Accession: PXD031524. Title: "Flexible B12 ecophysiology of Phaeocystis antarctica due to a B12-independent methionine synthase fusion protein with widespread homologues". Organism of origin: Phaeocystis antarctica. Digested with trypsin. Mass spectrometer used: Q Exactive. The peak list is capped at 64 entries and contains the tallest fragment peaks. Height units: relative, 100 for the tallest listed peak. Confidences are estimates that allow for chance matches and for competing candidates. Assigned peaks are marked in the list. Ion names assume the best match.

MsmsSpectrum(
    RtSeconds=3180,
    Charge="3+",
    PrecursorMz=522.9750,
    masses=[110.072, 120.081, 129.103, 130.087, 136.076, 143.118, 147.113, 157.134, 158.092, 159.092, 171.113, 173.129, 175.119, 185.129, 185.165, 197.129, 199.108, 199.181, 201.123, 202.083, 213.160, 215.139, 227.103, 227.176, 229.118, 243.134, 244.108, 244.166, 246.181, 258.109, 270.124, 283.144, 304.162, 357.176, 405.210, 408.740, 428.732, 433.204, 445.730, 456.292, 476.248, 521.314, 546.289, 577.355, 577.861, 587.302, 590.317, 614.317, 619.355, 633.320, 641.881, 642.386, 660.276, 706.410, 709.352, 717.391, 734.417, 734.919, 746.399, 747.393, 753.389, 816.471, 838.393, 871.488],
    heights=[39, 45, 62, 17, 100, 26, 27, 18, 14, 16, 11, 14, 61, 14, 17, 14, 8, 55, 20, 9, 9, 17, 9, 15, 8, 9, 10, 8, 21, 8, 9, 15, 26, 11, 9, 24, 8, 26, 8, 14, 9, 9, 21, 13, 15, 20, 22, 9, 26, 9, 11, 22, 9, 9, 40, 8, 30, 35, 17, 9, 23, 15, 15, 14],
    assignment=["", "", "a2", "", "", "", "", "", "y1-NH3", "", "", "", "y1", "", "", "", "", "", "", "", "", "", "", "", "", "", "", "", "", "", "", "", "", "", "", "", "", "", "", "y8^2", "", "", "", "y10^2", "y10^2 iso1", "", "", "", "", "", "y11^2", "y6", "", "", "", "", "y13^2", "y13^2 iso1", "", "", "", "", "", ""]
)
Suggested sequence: VGQEIEIRPGIISR (90%)
Modifications: none
Precursor mass error: +9.1 ppm
Cleavages seen: 6 of 13
Species: Phaeocystis antarctica
Precursor neutral mass: 1565.903 Da